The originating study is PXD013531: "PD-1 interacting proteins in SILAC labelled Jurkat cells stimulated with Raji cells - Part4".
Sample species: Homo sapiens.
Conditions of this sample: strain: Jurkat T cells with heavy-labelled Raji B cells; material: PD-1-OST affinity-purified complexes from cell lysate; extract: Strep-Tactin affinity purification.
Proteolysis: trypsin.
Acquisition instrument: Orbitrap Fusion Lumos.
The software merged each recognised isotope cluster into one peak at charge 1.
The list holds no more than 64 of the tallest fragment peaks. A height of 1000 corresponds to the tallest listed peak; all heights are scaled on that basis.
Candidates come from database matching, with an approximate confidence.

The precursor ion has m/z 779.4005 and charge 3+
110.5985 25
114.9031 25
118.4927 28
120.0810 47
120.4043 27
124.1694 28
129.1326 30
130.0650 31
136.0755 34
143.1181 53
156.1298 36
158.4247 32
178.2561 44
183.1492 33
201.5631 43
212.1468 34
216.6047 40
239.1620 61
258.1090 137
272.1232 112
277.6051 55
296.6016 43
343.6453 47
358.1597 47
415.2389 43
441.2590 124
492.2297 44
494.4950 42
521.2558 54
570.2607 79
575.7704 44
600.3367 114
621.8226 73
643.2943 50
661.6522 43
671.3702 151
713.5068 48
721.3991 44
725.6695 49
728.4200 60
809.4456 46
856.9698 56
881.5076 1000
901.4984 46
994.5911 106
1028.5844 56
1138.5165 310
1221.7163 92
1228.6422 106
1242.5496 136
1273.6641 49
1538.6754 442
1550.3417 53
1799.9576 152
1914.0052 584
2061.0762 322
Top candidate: SSTFNSQEPHNILPLASSQIR(+10)
How sure: 0.99
Modified residues: a heavy SILAC label on R21
Formula: C94[13C]6H160N26[15N]4O34
Error: +0.0 ppm
Matched intensity: 52%
Protein: Conserved oligomeric Golgi complex subunit 1 (COG1, Q8WTW3)
Organism: Homo sapiens
Measured neutral mass: 2335.180 Da
Stretches of unproven order: S1-T3, Q7-E8, P9-H10, N11-I12, P14-L15, S17-R21
What each peak is:
m/z 881.5076: y8
m/z 1914.0052: y17
m/z 2061.0762: y18
m/z 1799.9576: y16
m/z 671.3702: y6
m/z 258.1090: b3-H2O
m/z 441.2590: y8(2+)
m/z 600.3367: y5
m/z 994.5911: y9
m/z 1221.7163: y11
m/z 728.4200: y13(2+)
m/z 856.9698: y15(2+)
m/z 120.0810: immonium F